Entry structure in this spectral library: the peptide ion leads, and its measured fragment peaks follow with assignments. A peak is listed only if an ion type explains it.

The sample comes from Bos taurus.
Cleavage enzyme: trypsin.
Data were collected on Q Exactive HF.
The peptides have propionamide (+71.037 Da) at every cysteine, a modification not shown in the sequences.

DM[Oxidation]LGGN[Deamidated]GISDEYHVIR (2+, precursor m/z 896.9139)
175.120=2825 <y(1)>
263.070=10000 <b(2)>
288.204=3252 <y(2)>
387.270=2722 <y(3)>
524.336=1616 <y(4)>
687.394=2043 <y(5)>
709.333=1598 <y(13)^2>
765.877=2489 <y(14)^2>
816.440=2313 <y(6)>
931.467=1575 <y(7)>
1018.486=6411 <y(8)>
1188.597=3623 <y(10)>
1303.628=1688 <y(11)>
1360.632=3423 <y(12)>
1417.652=4048 <y(13)>
Est. probability: 0.99

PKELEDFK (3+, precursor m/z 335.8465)
70.066=8687 <immonium P>
84.045=1649 <immonium E-18>
84.081=7812 <immonium K-17>
86.097=10000 <immonium L/I>
88.039=723 <immonium D>
102.055=3464 <immonium E>
120.081=5371 <immonium F>
129.102=9062 <y(1)-18>
130.086=2900 <y(1)-17>
147.112=5884 <y(1)>
226.154=1675 <b(2)>
276.169=2510 <y(2)-18>
294.181=7466 <y(2)>
299.167=793 <b(5)^2>
329.842=1202 <parent-18^3>
355.197=1552 <b(3)>
356.677=1460 <b(6)^2>
409.208=2368 <y(3)>
520.235=1292 <y(4)-18>
Est. probability: 0.99

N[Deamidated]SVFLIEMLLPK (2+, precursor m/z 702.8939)
120.081=8643 <immonium F>
129.102=2959 <y(1)-18>
130.087=2180 <y(1)-17>
147.113=1534 <y(1)>
187.110=1063 <int. SV>
203.066=2186 <b(2)>
219.148=1600 <int. VF-28>
226.155=2023 <y(2)-18>
233.166=1180 <int. FL-28>
244.166=10000 <y(2)>
247.145=1956 <int. VF>
261.161=1180 <int. FL>
284.124=5200 <b(3)-18>
302.134=3284 <b(3)>
357.250=3281 <y(3)>
374.174=1694 <int. IEM>
431.189=1061 <b(4)-18>
449.202=1211 <b(4)>
487.262=2357 <int. LIEM>
562.287=1649 <b(5)>
601.372=1572 <y(5)>
730.418=3018 <y(6)>
843.492=5151 <y(7)>
935.466=1381 <b(8)>
956.587=4587 <y(8)>
1103.655=3071 <y(9)>
Est. probability: 0.99

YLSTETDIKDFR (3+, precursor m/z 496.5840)
120.081=2312 <immonium F>
136.075=10000 <immonium Y>
175.119=2073 <y(1)>
249.160=5088 <a(2)>
277.153=864 <b(2)>
322.186=5645 <y(2)>
437.209=842 <y(3)>
562.789=812 <y(9)^2>
565.310=1350 <y(4)>
606.300=2035 <y(10)^2>
678.393=889 <y(5)>
793.411=779 <y(6)>
894.450=1633 <y(7)>
Est. probability: 0.99